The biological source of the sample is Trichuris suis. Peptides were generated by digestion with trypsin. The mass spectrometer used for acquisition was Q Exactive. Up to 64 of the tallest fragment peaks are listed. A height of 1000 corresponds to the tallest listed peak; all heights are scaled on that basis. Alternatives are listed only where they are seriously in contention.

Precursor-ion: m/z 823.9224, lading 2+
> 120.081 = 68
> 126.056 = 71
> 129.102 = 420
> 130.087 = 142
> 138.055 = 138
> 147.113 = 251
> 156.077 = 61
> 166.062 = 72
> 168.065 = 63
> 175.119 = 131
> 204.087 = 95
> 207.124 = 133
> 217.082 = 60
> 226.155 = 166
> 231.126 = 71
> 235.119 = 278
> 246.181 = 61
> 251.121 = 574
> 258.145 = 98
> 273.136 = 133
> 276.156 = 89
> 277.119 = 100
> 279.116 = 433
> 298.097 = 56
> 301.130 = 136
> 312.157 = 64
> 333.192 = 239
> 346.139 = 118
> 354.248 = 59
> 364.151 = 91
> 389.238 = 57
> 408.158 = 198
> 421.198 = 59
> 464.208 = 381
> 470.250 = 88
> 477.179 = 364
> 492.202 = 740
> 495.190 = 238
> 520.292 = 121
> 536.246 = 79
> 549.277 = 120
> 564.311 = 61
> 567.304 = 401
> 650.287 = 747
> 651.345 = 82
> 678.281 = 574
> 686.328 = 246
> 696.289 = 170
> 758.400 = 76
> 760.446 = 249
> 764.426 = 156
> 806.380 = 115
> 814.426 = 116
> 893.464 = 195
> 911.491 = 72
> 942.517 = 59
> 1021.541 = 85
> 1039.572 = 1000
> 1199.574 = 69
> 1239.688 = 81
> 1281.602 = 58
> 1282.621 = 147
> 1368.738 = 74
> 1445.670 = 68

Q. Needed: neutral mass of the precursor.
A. 1645.830 Da, which is the difference m/z − 1.00728 multiplied by 2.

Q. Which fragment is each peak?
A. y1 147.113; y2 276.156; y3 389.238; y4 549.277; y5 686.328; y6 814.426; y7 942.517; y8 1039.572; y8^2+ 520.292; y10 1239.688; y11 1368.738; y12^2+ 758.400; b2 279.116; b3 408.158; b4 495.190; y1-H2O 129.102; y1-NH3 130.087; y2-H2O 258.145; b4-H2O 477.179; a2 251.121; int FES-H2O 346.139; int PKK 354.248; int FES 364.151; int PKKHC[Carbamidomethyl]I 764.426; imm(F) 120.081

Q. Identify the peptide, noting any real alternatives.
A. MFESIPKKHC[Carbamidomethyl]IEK [firm]

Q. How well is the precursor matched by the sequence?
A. The calculated m/z comes out at 823.9233, for an error of -1.1 ppm.

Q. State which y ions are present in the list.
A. y1, y2, y3, y4, y5, y6, y7, y8, y10, y11 and y12.

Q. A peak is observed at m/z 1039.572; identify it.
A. Peak at m/z 1039.572, assigned y8: the last 8 residues (PKKHCIEK), charge 1+.